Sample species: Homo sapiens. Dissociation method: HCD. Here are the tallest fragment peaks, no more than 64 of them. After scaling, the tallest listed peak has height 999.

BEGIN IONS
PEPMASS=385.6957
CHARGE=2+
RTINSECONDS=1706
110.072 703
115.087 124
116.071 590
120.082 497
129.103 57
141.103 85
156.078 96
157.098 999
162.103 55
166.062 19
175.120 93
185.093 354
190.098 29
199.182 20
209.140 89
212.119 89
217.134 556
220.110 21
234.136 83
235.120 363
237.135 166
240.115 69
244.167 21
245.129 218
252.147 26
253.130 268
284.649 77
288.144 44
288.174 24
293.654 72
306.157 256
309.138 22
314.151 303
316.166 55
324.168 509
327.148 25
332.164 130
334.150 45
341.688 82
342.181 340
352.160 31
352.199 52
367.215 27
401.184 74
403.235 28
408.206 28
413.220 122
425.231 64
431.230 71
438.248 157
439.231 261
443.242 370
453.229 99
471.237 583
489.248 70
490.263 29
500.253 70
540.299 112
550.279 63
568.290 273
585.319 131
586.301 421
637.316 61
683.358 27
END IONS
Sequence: SPFSVHP
Reliability: very high, 99%
Modified residues: none | Elemental formula: C36H51N9O10 | Calculated monoisotopic mass: 769.3759 Da | Intensity explained: 77% | Bonds covered: 6 of 6 | Organism: Homo sapiens
Fragment matches: imm. H at 110.07, y1 at 116.07, imm. F at 120.08, a2 at 157.10, b2 at 185.09, internal VH-CO at 209.14, internal PF-CO at 217.13, y2-H2O at 235.12, internal VH at 237.14, internal PF at 245.13, y2 at 253.13, y5-H2O(2+) at 284.65, y5(2+) at 293.65, internal SVH-H2O at 306.16, b3-H2O at 314.15, internal SVH at 324.17, b3 at 332.16, y6(2+) at 342.18, y3 at 352.20, b4-H2O at 401.18, internal PFSV at 431.23, y4 at 439.23, internal FSVH at 471.24, b5-H2O at 500.25, y5-H2O at 568.29, y5 at 586.30, b6-H2O at 637.32, y6 at 683.36